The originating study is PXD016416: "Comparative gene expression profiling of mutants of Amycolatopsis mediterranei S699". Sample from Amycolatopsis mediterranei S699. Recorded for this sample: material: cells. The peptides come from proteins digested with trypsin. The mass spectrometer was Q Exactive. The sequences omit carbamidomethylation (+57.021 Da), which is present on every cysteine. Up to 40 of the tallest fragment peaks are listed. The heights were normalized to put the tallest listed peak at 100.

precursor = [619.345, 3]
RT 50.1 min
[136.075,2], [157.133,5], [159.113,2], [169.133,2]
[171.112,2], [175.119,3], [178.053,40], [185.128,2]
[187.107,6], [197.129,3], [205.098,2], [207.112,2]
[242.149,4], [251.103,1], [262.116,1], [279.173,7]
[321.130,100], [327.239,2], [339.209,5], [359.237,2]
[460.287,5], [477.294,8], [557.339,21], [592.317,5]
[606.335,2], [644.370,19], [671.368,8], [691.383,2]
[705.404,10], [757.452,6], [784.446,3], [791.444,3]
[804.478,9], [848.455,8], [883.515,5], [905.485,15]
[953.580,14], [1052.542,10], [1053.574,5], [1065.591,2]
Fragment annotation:
* 557.339 = y5
* 644.370 = y6
* 905.485 = y9
* 1052.542 = y10
* 705.404 = b7
* 804.478 = b8
* 848.455 = y8
* 279.173 = y5 2+
* 460.287 = y4
* 242.149 = b3
* 175.119 = y1
* 791.444 = y7
* 1065.591 = b11
* 171.112 = b2
* 359.237 = y3
* 606.335 = b6
* 262.116 = int. FGG
Hits: {"IGALHNVVFGGFSPTALR": "near certain"}
Modifications: none
Calculated monoisotopic mass: 1855.0105 Da
Intensity explained: 35%
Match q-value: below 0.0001
From protein: Acetyl-coenzyme A synthetase (acsA, A0A9R0P7A7)
Organism: Amycolatopsis mediterranei
Stretches of unproven order: I1-G2, L4-N6, A16-L17